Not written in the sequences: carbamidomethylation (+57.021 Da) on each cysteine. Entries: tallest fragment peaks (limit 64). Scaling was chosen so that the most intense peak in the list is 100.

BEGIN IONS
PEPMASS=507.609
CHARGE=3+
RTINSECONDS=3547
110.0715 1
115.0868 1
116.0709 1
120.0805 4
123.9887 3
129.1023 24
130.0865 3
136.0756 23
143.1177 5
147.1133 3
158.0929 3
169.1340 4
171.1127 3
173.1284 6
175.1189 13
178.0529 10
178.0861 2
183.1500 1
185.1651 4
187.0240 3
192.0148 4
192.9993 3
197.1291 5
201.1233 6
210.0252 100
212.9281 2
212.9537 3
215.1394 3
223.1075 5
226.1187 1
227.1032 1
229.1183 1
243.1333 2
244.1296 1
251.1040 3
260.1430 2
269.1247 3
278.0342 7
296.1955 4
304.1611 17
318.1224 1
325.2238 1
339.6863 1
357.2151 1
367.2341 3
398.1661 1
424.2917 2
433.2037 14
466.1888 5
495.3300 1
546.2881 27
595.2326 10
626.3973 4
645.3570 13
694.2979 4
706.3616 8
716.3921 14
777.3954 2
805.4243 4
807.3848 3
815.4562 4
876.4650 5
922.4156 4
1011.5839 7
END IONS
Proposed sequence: YSMKPVVAVLEER, secure
Elemental formula: C68H113N17O20S
Theoretical neutral mass: 1519.8069 Da
Share of listed intensity explained: 40%
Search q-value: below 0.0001
Measured neutral mass: 1519.805 Da
Residues the ladder does not order: Y1-S2, M3-K4, P5-V6
Peak labels: 546.2881 -> y4, 136.0756 -> imm. Y, 304.1611 -> y2, 433.2037 -> y3, 716.3921 -> y6, 645.3570 -> y5, 175.1189 -> y1, 706.3616 -> b6, 1011.5839 -> y9, 876.4650 -> b8, 223.1075 -> a2, 805.4243 -> b7, 296.1955 -> internal PVV, 815.4562 -> y7, 251.1040 -> b2, 367.2341 -> internal PVVA, 158.0929 -> y1-17, 424.2917 -> internal KPVV, 325.2238 -> internal KPV

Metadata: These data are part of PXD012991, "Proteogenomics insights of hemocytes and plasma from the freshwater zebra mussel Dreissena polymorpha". This one is from Dreissena polymorpha. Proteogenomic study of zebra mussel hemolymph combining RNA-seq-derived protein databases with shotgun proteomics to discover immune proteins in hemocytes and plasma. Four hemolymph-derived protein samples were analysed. Protease for the digest: trypsin. The experiment used Q Exactive as its mass spectrometer.